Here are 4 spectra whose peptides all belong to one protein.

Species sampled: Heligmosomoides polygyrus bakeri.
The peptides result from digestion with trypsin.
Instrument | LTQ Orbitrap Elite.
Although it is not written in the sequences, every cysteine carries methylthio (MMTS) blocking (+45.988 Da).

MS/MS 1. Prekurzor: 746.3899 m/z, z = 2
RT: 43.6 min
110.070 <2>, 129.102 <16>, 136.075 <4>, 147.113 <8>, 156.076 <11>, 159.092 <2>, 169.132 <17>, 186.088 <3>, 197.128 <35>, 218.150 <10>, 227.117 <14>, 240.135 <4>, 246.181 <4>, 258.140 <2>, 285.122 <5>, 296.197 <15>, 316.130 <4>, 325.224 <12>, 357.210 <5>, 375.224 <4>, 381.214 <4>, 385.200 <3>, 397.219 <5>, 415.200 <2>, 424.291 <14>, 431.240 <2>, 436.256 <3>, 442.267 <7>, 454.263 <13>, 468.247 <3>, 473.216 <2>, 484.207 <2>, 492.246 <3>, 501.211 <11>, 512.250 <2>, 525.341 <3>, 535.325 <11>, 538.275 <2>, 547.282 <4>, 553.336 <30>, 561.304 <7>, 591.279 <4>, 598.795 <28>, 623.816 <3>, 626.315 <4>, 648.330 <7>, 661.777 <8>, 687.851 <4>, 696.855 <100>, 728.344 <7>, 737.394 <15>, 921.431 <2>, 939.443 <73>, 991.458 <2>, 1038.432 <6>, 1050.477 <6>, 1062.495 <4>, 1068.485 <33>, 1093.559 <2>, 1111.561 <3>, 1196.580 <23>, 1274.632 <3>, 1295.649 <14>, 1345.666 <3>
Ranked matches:
* VPVKEPSEASSYAK (99%)
Peak assignments:
y1-H2O	129.102
Y immonium	136.075
y1	147.113
a2	169.132
b2	197.128
y2	218.150
b3	296.197
int PVK	325.224
y3	381.214
b4	424.291
int PVKE	454.263
y4	468.247
a5	525.341
b5-H2O	535.325
b11-H2O^2	547.282
b5	553.336
y11^2	598.795
y6	626.315
y12^2	648.330
y13-H2O^2	687.851
y13^2	696.855
y9-H2O	921.431
y9	939.443
y10-H2O	1050.477
y10	1068.485
b11-H2O	1093.559
b11	1111.561
y11	1196.580
b12	1274.632
y12	1295.649
b13	1345.666

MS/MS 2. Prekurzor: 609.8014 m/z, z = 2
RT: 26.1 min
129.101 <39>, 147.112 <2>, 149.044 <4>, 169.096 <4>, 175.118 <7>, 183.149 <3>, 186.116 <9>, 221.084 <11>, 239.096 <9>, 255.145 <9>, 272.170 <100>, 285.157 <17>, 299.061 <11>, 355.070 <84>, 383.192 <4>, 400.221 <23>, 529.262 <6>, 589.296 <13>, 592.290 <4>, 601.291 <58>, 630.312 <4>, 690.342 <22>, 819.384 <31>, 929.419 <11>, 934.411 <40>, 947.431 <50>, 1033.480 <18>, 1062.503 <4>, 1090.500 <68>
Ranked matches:
* KGVDETTSEPR (99%)
Peak assignments:
b2-NH3	169.096
y1	175.118
y2-NH3	255.145
y2	272.170
b4-NH3	383.192
b4	400.221
b5	529.262
y5	589.296
prec-NH3^2	601.291
b6	630.312
y6	690.342
y7	819.384
b9-H2O	929.419
y8	934.411
b9	947.431
y9	1033.480
y10	1090.500

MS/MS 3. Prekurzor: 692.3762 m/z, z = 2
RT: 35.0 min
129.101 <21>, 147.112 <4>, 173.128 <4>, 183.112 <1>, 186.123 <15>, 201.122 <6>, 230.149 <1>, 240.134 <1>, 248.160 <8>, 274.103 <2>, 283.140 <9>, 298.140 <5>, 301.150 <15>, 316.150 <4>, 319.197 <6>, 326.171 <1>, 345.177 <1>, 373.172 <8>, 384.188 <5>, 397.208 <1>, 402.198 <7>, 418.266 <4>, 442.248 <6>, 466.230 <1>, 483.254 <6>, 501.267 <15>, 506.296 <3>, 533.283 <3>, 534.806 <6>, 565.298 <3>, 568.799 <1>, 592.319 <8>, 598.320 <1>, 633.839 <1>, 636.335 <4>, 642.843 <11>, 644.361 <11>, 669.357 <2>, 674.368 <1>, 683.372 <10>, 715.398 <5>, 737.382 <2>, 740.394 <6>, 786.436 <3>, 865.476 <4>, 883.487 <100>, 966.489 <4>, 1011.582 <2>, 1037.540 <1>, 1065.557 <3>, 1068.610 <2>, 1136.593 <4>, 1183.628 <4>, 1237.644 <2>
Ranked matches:
* VTDGKPAAPEVATK (99%)
Peak assignments:
y1-H2O	129.101
y1	147.112
a2	173.128
b2-H2O	183.112
int GK	186.123
b2	201.122
y2-H2O	230.149
int PAA	240.134
y2	248.160
int TDG	274.103
b3-H2O	298.140
int DGK	301.150
b3	316.150
y3	319.197
int PEV	326.171
a4	345.177
b4	373.172
int APEV	397.208
int TDGK	402.198
y4	418.266
y9^2	442.248
int PAAPE	466.230
b5-H2O	483.254
b5	501.267
y10^2	506.296
b11^2	533.283
y11^2	534.806
int PAAPEV	565.298
b12^2	568.799
y12^2	592.319
b6	598.320
y13-H2O^2	633.839
y13^2	642.843
y6	644.361
b7	669.357
prec-H2O^2	683.372
y7	715.398
b8	740.394
y8	786.436
y9-H2O	865.476
y9	883.487
b10	966.489
y10	1011.582
b11	1065.557
y11	1068.610
b12	1136.593
y12	1183.628
b13	1237.644

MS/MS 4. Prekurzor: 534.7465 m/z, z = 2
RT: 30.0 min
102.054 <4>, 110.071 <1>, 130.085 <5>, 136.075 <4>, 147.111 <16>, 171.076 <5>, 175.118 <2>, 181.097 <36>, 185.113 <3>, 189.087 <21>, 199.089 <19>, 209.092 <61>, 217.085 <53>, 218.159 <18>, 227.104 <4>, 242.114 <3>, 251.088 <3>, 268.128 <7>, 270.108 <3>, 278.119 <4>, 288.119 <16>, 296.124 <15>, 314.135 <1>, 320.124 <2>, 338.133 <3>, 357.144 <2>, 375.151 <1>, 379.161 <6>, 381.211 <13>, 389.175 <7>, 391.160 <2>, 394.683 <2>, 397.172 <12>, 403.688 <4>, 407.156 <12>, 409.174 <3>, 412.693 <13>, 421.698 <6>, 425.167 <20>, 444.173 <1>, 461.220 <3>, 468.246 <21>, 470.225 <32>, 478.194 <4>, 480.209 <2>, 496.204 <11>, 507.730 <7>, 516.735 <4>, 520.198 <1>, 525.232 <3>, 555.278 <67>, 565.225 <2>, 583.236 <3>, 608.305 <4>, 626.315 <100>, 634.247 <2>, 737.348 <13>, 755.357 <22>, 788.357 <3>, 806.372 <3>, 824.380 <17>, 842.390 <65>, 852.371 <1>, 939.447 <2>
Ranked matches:
* EPSEASSYAK (99%)
Peak assignments:
a1	102.054
y1-NH3	130.085
Y immonium	136.075
y1	147.111
b2-H2O	209.092
b2	227.104
int SEA-H2O	270.108
int SEA	288.119
b3-H2O	296.124
b3	314.135
int SSY-H2O	320.124
int SSY	338.133
int SEAS	375.151
y3	381.211
int ASSY	409.174
y8-H2O^2	412.693
y8^2	421.698
b4-H2O	425.167
y9-H2O^2	461.220
y4	468.246
y9^2	470.225
b5-H2O	496.204
y5	555.278
b6-H2O	583.236
y6-H2O	608.305
y6	626.315
y7-H2O	737.348
y7	755.357
y8-H2O	824.380
y8	842.390
y9	939.447

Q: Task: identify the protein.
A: DUF4794 domain-containing protein (HPBE_LOCUS426, A0A183F2Q1).

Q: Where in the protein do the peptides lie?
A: KGVDETTSEPR (177-187), VPVKEPSEASSYAK (215-228), EPSEASSYAK (219-228), VTDGKPAAPEVATK (229-242).

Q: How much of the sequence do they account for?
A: 39 out of 355 residues (11%).